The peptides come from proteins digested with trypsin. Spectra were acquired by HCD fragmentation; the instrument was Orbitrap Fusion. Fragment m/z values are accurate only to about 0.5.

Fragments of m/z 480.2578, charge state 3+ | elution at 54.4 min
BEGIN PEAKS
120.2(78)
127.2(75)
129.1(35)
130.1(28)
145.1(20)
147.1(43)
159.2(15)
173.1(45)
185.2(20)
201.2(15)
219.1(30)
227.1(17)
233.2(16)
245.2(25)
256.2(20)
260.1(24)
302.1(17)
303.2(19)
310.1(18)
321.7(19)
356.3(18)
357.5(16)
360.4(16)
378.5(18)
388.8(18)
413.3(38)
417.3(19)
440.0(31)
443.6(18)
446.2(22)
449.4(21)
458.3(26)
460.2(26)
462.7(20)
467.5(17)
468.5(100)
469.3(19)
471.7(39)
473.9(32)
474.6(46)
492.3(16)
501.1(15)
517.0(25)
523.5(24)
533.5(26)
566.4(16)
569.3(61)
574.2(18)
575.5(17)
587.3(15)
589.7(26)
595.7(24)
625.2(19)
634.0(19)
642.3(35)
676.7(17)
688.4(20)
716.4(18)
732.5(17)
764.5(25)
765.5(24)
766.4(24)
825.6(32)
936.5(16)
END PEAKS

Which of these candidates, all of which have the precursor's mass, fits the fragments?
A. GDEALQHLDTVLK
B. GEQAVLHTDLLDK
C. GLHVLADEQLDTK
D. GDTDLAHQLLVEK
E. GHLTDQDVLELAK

A, i.e. GDEALQHLDTVLK.

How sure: 99%
Identified fragments: y1-H2O (129.1), a2 (145.1), y1 (147.1), b2 (173.1), y2 (260.1), b3 (302.1), y7 2+ (413.3), y4 (460.2), prec-H2O 3+ (474.6), y10 2+ (569.3), y5 (575.5), y11 2+ (634.0), y6 (688.4), y7 (825.6)